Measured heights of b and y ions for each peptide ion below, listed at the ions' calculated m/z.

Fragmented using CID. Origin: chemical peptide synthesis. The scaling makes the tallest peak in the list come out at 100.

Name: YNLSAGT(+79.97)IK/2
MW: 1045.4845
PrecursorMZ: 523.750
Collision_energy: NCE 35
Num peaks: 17
260.197 7 y2
278.114 93 b2
285.138 2 y5 2+
385.196 4 y7 2+
391.198 36 b3
441.211 7 y3
442.218 33 y8 2+
478.230 13 b4
498.232 31 y4
549.267 6 b5
569.269 46 y5
606.288 5 b6
656.302 96 y6
769.386 100 y7
787.302 3 b7
883.428 10 y8
900.386 5 b8

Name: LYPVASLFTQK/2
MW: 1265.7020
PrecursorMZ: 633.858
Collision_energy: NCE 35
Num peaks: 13
277.155 7 b2
376.219 3 y3
495.785 100 y9 2+
523.287 4 y4
544.313 3 b5
577.316 2 y10 2+
723.404 4 y6
744.429 2 b7
794.441 6 y7
891.497 2 b8
893.509 2 y8
990.562 31 y9
992.545 1 b9

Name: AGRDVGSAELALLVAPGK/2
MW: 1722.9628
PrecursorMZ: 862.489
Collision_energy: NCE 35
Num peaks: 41
285.167 1 b3
301.187 26 y3
372.224 15 y4
400.194 3 b4
471.293 7 y5
478.743 4 b10 2+
499.262 2 b5
505.816 2 y10 2+
514.262 13 b11 2+
541.334 1 y11 2+
556.284 4 b6
570.804 18 b12 2+
584.377 9 y6
613.361 3 y13 2+
627.346 13 b13 2+
643.316 3 b7
662.895 2 y14 2+
676.880 5 b14 2+
697.461 5 y7
712.399 2 b15 2+
714.353 3 b8
760.925 1 b16 2+
768.498 5 y8
789.436 4 b17 2+
798.459 12 y16 2+
826.970 8 y17 2+
843.396 14 b9
881.582 4 y9
956.480 7 b10
1010.624 2 y10
1027.517 14 b11
1081.662 3 y11
1140.601 19 b12
1225.715 6 y13
1253.685 21 b13
1324.783 8 y14
1352.753 46 b14
1423.790 100 b15
1439.810 1 y15
1577.865 2 b17
1595.911 3 y16

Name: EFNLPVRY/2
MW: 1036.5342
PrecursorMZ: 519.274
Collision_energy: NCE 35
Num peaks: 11
182.081 2 y1
277.118 2 b2
338.182 7 y2
391.161 4 b3
428.737 3 b7 2+
437.251 2 y3
504.245 10 b4
534.303 100 y4
647.388 5 y5
761.430 8 y6
856.468 3 b7

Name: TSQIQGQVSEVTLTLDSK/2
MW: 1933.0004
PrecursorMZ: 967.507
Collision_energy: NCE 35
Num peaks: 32
317.146 5 b3
349.172 10 y3
430.230 11 b4
462.256 13 y4
558.288 11 b5
563.304 59 y5
615.310 4 b6
676.388 21 y6
743.368 14 b7
752.896 5 y14 2+
777.435 56 y7
809.438 8 y15 2+
842.437 30 b8
873.468 15 y16 2+
876.504 28 y8
916.984 3 y17 2+
929.469 6 b9
1005.546 17 y9
1058.511 8 b10
1092.578 100 y10
1157.580 23 b11
1191.647 49 y11
1258.627 9 b12
1319.705 17 y12
1371.711 24 b13
1376.727 82 y13
1472.759 11 b14
1504.785 37 y14
1585.843 5 b15
1617.869 9 y15
1700.870 6 b16
1787.902 2 b17

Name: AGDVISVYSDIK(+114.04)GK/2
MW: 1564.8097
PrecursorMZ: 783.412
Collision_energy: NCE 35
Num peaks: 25
244.093 5 b3
343.161 12 b4
446.272 12 y3
456.245 15 b5
512.277 6 y8 2+
543.277 6 b6
555.793 2 y9 2+
559.356 25 y4
612.335 4 y10 2+
642.346 10 b7
661.869 5 y11 2+
674.383 22 y5
719.383 3 y12 2+
747.894 2 y13 2+
761.415 42 y6
805.409 4 b8
892.441 3 b9
924.479 100 y7
1007.468 33 b10
1023.547 23 y8
1110.579 80 y9
1120.552 5 b11
1223.663 21 y10
1362.690 16 b12
1419.711 2 b13

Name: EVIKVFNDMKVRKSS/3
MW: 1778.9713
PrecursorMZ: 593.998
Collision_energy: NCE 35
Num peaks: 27
229.118 4 b2
285.186 1 b5 2+
321.177 2 y3
342.202 2 b3
352.724 5 y6 2+
418.245 100 y7 2+
470.297 2 b4
475.758 3 y8 2+
477.278 8 y4
532.779 16 y9 2+
569.366 4 b5
576.346 48 y5
602.823 1 b10 2+
606.314 33 y10 2+
655.848 64 y11 2+
704.441 12 y6
716.434 1 b6
719.895 47 y12 2+
730.408 4 b12 2+
776.437 47 y13 2+
794.456 3 b13 2+
830.477 1 b7
835.482 4 y7
837.972 1 b14 2+
945.504 16 b8
950.509 1 y8
1076.544 1 b9

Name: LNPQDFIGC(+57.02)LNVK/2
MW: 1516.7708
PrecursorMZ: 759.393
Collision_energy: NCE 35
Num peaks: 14
473.308 1 y4
633.339 2 y5
645.829 100 y11 2+
690.360 8 y6
702.851 2 y12 2+
715.341 2 b6
803.444 4 y7
828.425 4 b7
885.446 1 b8
950.513 3 y8
1065.540 3 y9
1158.561 1 b10
1290.651 5 y11
1371.673 1 b12

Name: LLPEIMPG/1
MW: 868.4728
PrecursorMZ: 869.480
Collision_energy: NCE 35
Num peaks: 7
453.271 2 b4
546.259 2 y5
566.355 11 b5
643.312 18 y6
697.395 100 b6
756.396 4 y7
794.448 2 b7

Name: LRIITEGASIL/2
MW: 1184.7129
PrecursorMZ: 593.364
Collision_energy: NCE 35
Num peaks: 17
245.186 12 y2
270.192 6 b2
332.218 9 y3
383.277 3 b3
427.758 9 b8 2+
460.277 6 y5
471.274 47 b9 2+
496.361 38 b4
527.816 100 b10 2+
597.408 6 b5
690.367 21 y7
726.451 18 b6
783.472 3 b7
854.509 41 b8
916.535 6 y9
941.541 65 b9
1054.625 18 b10

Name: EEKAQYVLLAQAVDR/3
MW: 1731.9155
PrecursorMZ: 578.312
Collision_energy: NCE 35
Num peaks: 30
175.119 5 y1
290.146 27 y2
294.659 4 y5 2+
330.177 6 y6 2+
387.187 21 b3
389.214 70 y3
424.711 13 b7 2+
443.261 15 y8 2+
458.225 3 b4
460.251 54 y4
481.253 46 b8 2+
492.795 3 y9 2+
537.795 54 b9 2+
586.283 4 b5
588.310 63 y5
637.343 43 b11 2+
638.356 9 y11 2+
659.347 83 y6
672.862 100 b12 2+
673.875 23 y12 2+
722.396 54 b13 2+
737.922 5 y13 2+
749.346 6 b6
772.431 31 y7
779.909 24 b14 2+
848.415 12 b7
885.515 15 y8
961.499 14 b8
1074.583 4 b9
1145.620 3 b10

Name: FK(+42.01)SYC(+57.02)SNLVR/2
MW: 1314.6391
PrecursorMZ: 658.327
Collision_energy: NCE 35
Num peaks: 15
274.187 4 y2
318.181 31 b2
387.271 5 y3
405.213 13 b3
501.314 3 y4
521.737 1 b8 2+
568.277 2 b4
584.793 9 y9 2+
588.346 11 y5
728.307 2 b5
748.377 18 y6
911.440 21 y7
998.472 100 y8
1042.466 2 b8
1141.535 3 b9

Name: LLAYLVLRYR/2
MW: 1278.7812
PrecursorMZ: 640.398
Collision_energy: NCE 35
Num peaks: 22
227.175 58 b2
298.213 42 b3
338.182 43 y2
353.722 8 y5 2+
410.264 13 y6 2+
461.276 40 b4
471.810 3 b8 2+
491.795 45 y7 2+
494.283 25 y3
527.314 100 y8 2+
553.342 15 b9 2+
574.360 25 b5
583.856 38 y9 2+
607.367 55 y4
673.428 20 b6
706.436 50 y5
786.512 7 b7
819.520 35 y6
942.614 60 b8
982.583 18 y7
1053.620 27 y8
1105.677 65 b9

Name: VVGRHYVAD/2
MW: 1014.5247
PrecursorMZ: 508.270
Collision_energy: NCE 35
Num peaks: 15
199.144 2 b2
205.082 5 y2
304.150 2 y3
356.698 25 b6 2+
406.232 95 b7 2+
409.201 9 y7 2+
412.267 2 b4
441.751 100 b8 2+
458.735 10 y8 2+
467.214 2 y4
549.326 9 b5
604.273 2 y5
712.389 15 b6
811.457 16 b7
817.395 22 y7